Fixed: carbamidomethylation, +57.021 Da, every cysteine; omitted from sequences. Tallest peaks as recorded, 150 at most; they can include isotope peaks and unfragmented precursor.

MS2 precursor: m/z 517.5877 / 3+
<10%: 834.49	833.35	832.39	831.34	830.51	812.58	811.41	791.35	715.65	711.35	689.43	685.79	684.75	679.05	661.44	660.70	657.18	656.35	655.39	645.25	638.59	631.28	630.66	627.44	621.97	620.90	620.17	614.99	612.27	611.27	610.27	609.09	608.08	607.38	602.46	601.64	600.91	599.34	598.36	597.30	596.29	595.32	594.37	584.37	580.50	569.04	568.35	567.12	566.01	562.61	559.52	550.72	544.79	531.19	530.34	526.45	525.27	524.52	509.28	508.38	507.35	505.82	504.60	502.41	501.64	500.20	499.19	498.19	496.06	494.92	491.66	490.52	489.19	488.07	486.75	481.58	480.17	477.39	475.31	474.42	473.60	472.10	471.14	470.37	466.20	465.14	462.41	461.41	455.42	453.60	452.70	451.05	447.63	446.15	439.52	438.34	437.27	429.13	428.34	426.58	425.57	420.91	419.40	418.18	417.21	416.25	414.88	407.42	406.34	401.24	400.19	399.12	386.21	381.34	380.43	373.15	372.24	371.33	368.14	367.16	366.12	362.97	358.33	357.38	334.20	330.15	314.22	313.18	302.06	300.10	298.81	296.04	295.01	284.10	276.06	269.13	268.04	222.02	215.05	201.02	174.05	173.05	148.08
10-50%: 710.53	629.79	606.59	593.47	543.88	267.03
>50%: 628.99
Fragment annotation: 470.37 y8^2, 543.88 y9^2 +F, 593.47 y10^2 +V, 628.99 y11^2 +A, 710.53 y12^2 +Y, 295.01 b2 +MY, 366.12 b3 +A, 465.14 b4 +V, 267.03 a2, 367.16 b3 13C, 466.20 b4 13C
Possible identities:
1) MYAVFQSGGK(ac)QHR - 0.99
Calculated monoisotopic mass: 1549.7460 Da
Precursor mass error: -3.0 ppm
Share of listed intensity explained: 55%
Bond coverage: 5 of 12
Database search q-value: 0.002
Neutral mass: 1549.741 Da

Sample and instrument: The protein sample was treated with trypsin for digestion. Which instrument and fragmentation? LTQ Orbitrap Elite and CID. Fragment tolerance: 0.5 m/z.